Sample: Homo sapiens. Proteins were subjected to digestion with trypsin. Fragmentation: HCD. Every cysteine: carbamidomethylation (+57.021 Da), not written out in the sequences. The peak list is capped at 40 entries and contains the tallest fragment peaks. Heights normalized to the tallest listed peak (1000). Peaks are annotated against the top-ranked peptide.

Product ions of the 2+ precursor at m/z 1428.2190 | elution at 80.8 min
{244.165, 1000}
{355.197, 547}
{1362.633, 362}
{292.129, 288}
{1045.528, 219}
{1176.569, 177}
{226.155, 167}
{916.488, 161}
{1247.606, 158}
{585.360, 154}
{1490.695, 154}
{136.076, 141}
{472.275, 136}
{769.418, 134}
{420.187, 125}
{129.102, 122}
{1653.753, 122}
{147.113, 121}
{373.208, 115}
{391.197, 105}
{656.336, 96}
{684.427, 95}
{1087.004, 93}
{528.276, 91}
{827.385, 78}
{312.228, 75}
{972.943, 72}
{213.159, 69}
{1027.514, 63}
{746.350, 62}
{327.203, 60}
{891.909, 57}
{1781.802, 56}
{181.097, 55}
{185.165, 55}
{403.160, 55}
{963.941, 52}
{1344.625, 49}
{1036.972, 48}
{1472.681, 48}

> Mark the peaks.
y1 +K 147.113 | y2 +P 244.165 | y3 +E 373.208 | y4 +V 472.275 | y5 +L 585.360 | y6 +V 684.427 | b4 528.276 | b5 +Q 656.336 | b6 +L 769.418 | b7 +F 916.488 | b8 +E 1045.528 | b9 +M 1176.569 | b10 +A 1247.606 | b11 +D 1362.633 | b12 +Q 1490.695 | b13 +Y 1653.753 | b13²⁺ 827.385 | b14 +Q 1781.802 | b15²⁺ +Y 972.943 | b16²⁺ +Q 1036.972 | y1-H2O 129.102 | y2-H2O 226.155 | y3-H2O 355.197 | b8-H2O 1027.514 | b11-H2O 1344.625 | b12-H2O 1472.681 | b15-H2O²⁺ 963.941 | int VL-CO 185.165 | int VL 213.159 | int QY 292.129 | int VVL 312.228 | int QVV 327.203 | int YQV 391.197 | int QYQ 420.187 | immonium Y 136.076

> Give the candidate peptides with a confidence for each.
ERLEQLFEMADQYQYQVVLVEPK (confidence 99%)

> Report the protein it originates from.
2',3'-cyclic-nucleotide 3'-phosphodiesterase (CNP, P09543), residues 129 to 151.

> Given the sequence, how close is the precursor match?
The calculated m/z is 1428.2178, so the error is +0.8 ppm.

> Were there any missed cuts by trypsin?
The enzyme failed to cut after R2, giving a count of 1.